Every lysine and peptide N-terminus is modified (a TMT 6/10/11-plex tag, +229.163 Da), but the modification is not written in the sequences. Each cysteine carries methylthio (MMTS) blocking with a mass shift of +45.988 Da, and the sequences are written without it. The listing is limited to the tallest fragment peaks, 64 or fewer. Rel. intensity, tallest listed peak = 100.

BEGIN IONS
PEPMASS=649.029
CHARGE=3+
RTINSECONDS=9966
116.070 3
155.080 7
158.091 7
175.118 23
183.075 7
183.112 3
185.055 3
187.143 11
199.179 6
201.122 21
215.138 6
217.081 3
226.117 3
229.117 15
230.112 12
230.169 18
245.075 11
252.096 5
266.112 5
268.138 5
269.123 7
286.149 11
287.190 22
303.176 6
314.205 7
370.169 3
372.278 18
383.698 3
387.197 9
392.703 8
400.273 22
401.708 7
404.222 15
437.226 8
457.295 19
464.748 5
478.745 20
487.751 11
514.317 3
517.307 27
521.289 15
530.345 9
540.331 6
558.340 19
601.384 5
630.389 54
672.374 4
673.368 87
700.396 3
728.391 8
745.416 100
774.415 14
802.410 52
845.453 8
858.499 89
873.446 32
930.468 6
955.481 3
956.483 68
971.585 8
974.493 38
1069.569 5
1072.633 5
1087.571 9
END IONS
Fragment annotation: y6 = 745.416, y7 = 858.499, b5 = 673.368, b8-H2O = 956.483, y5 = 630.389, b6 = 802.410, b8 = 974.493, b7 = 873.446, y4 = 517.307, y1 = 175.118, b1 = 287.190, b2 = 400.273, int. ID-CO = 201.122, b4 = 558.340, b3 = 457.295, a2 = 372.278, intact tag = 230.169, int. ID = 229.117, y3 = 404.222, a6 = 774.415, int. TQ = 230.112, y2-NH3 = 286.149, int. DE = 245.075, int. TI-CO = 187.143, a4 = 530.345, b9 = 1087.571, y3-NH3 = 387.197, y8 = 971.585, y6-NH3 = 728.391, a7 = 845.453, y1-NH3 = 158.091, int. TI = 215.138, b4-H2O = 540.331, y2 = 303.176, b9-H2O = 1069.569, y9 = 1072.633, int. TD = 217.081
Leading candidate: GIGTDEATIIDIITQR
Posterior probability: 0.99
Alternative assignments: none
Modifications: only the fixed ones; Formula: C81[13C]4H146N21[15N]O29; Monoisotopic mass: 1944.0731 Da; Measured neutral mass: 1944.065 Da; Order not shown by the fragments: none

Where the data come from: Organisms in this study: Mus musculus and Rattus norvegicus. Proteins were digested with trypsin. MS instrument: Q Exactive HF.